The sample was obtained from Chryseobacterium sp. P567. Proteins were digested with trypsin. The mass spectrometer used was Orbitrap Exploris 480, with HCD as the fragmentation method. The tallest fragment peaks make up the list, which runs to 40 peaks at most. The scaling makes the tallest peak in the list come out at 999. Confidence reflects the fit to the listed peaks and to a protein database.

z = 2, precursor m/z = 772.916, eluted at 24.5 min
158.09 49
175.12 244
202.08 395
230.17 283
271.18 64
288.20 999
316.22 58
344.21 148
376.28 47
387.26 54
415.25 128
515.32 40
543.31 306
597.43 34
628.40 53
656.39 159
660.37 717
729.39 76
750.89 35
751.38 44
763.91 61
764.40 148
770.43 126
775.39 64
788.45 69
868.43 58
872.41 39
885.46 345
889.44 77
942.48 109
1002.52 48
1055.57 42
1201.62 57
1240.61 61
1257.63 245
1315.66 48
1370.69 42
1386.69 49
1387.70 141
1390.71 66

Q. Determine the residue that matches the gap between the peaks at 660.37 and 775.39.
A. The difference is 115.02, which corresponds to asparagine (N) with deamidation, residue mass 115.03.

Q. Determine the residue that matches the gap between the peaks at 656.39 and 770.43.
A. Gap: 114.04 | Match: asparagine (N) | Residue mass: 114.04

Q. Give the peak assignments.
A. 175.12 is y1, 288.20 is y2, 660.37 is y6, 775.39 is y7, 889.44 is y8, 1002.52 is y9, 1201.62 is y11, 344.21 is b1, 415.25 is b2, 543.31 is b3, 656.39 is b4, 770.43 is b5, 885.46 is b6, 942.48 is b7, 1055.57 is b8, 1257.63 is b10, 158.09 is y1-NH3, 271.18 is y2-NH3, 872.41 is y8-NH3, 868.43 is b6-NH3, 1240.61 is b10-NH3, 316.22 is a1, 387.26 is a2, 515.32 is a3, 628.40 is a4, 763.91 is precursor-H2O^2, 764.40 is precursor-NH3^2, 230.17 is tag ion

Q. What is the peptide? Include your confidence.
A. (+229.16)-NAQINN(+0.98)GISDLR
P(correct): 0.99
Not ruled out: none close

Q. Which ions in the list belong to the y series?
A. y1, y2, y6, y7, y8, y9 and y11.